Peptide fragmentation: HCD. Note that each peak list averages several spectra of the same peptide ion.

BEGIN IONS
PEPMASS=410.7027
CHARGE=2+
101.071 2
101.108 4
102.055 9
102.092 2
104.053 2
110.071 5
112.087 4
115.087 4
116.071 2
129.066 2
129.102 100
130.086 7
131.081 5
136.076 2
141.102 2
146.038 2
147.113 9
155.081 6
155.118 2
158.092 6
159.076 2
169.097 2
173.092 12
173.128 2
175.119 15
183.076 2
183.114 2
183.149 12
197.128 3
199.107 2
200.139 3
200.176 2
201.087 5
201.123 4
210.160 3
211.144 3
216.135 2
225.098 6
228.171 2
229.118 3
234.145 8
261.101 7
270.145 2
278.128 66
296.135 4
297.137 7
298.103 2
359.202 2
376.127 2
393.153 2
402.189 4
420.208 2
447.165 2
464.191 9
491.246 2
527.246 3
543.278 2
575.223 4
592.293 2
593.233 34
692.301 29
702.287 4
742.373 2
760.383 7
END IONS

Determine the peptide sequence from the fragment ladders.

With a charge of 2+, the precursor at m/z 410.7027 amounts to 819.391 Da as a neutral molecule.

y series, C-terminal residue first, counted from water plus a proton (19.018):
y1 175.119: +156.101 = R
y2 278.128: +103.009 = C
y3 393.153: +115.025 = D
y4 464.191: +71.038 = A
y5 593.233: +129.042 = E
y6 692.301: +99.068 = V
What is left from the last y ion to MH+: 128.10 = K

b ladder from the N-terminus, baseline proton = 1.007:
b2 228.171: +227.164 = a gap consistent with K + V
b(n) 543.278: +315.107 = a gap consistent with E + W
Taking water and the last b ion from MH+ leaves 259.11 = a gap consistent with C + R, or M + Q

The peptide in the match is KVEADCR, at 819.391 Da by calculation.

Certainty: 0.99
Annotation: y2 = 278.128, y5 = 593.233, y6 = 692.301, y1 = 175.119, int. EA-CO = 173.092, imm(E) = 102.055, y4 = 464.191, y2-NH3 = 261.101, y1-NH3 = 158.092, int. EA = 201.087, a1 = 101.108, y5-H2O = 575.223, int. VE-CO = 201.123, precursor-NH3++ = 402.189, imm(R-NH3) = 112.087, int. VE = 229.118, b2-H2O = 210.160, b2-NH3 = 211.144, b2 = 228.171, y3-NH3 = 376.127, y3 = 393.153, b5 = 543.278, a2 = 200.176, y4-NH3 = 447.165, int. EA-H2O = 183.076